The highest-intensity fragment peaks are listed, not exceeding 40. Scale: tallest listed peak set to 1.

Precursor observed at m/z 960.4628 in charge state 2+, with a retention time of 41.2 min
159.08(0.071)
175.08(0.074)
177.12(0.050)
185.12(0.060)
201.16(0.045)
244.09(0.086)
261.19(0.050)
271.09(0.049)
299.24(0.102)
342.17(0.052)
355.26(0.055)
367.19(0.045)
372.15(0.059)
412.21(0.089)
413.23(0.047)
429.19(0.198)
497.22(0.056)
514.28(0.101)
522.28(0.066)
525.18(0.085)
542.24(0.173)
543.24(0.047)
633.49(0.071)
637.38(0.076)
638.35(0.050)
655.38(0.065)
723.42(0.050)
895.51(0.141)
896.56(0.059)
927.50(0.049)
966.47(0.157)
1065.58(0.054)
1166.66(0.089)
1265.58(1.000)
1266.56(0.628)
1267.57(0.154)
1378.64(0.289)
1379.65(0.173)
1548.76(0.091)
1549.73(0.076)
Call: DQQGIIPQLC(cm)EDLFSR
Estimated confidence: very high
Matched intensity: 70%
Cleavages seen: 8 of 15
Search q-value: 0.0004
Taxon: Mus musculus
Precursor neutral mass: 1918.911 Da
Order not fixed by the main ion series: D1-Q2, P7-L9, C10-D12, L13-S15
Fragment assignments: {"1265.58": "y10+", "1266.56": "y10+ isotope", "1378.64": "y11+", "429.19": "b4+", "1379.65": "y11+ isotope", "542.24": "b5+", "514.28": "a5+", "1548.76": "y13+", "412.21": "b4-NH3+", "244.09": "b2+", "525.18": "b5-NH3+", "1549.73": "y13+ isotope", "175.08": "y1+", "633.49": "y10++", "522.28": "y4+", "655.38": "b6+", "372.15": "b3+", "355.26": "b3-NH3+", "927.50": "y7+", "543.24": "b5+ isotope"}

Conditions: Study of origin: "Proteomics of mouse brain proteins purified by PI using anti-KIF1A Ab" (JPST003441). Organism of origin: Mus musculus. The study aims to identify proteins that interact with the motor protein KIF1A in mouse brain. Brain proteins were immunoprecipitated with an anti-KIF1A antibody on Protein G and the eluate analysed by LC-MS/MS; only one run is deposited and there is no control pull-down. Sample details: material: brain; treatment: pull-down with anti-KIF1A antibody. Proteins were digested with trypsin. Setup: Orbitrap Fusion Lumos, HCD. Expect fragment mass errors of up to 0.5 m/z.